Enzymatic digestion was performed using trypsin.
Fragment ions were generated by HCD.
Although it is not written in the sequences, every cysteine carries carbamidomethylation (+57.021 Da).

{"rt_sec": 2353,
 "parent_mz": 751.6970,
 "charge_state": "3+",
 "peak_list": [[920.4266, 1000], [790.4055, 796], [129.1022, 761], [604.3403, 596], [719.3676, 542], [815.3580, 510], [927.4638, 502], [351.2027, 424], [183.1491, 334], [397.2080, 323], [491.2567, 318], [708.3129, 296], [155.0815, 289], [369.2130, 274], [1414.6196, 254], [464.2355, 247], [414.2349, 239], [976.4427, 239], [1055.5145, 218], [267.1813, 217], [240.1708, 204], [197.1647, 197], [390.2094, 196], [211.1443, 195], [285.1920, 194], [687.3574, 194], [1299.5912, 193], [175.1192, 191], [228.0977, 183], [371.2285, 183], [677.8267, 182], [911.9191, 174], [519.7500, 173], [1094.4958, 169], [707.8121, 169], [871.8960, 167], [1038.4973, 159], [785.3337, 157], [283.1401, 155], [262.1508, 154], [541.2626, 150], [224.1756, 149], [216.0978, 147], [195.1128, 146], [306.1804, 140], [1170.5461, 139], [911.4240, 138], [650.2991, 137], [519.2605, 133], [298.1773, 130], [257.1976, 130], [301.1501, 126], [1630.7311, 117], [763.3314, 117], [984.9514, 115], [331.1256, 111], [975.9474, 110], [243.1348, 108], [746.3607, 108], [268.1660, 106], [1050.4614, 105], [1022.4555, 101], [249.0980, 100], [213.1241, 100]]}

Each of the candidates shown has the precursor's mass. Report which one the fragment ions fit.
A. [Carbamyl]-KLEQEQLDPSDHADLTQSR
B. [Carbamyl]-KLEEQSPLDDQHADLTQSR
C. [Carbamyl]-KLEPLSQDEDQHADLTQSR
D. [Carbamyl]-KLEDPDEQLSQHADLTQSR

Candidate C, [Carbamyl]-KLEPLSQDEDQHADLTQSR. Tally of matched b and y ions: 13 for A, 15 for B, 21 for C and 14 for D.

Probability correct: 99%
Marked peaks:
  175.1192 y1
  262.1508 y2
  390.2094 y3
  491.2567 y4
  604.3403 y5
  719.3676 y6
  790.4055 y7
  927.4638 y8
  464.2355 y8^2
  1055.5145 y9
  1170.5461 y10
  1299.5912 y11
  650.2991 y11^2
  1414.6196 y12
  707.8121 y12^2
  815.3580 y14^2
  871.8960 y15^2
  920.4266 y16^2
  984.9514 y17^2
  285.1920 b2
  414.2349 b3
  1038.4973 y9-NH3
  519.2605 y9-H2O^2
  519.7500 y9-NH3^2
  763.3314 y13-NH3^2
  911.4240 y16-H2O^2
  911.9191 y16-NH3^2
  975.9474 y17-H2O^2
  976.4427 y17-NH3^2
  267.1813 b2-H2O
  268.1660 b2-NH3
  397.2080 b3-NH3
  257.1976 a2
  183.1491 internal PL-CO
  211.1443 internal PL
  216.0978 internal SQ
  243.1348 internal LE
  298.1773 internal PLS
  331.1256 internal SQD
  541.2626 internal PLSQD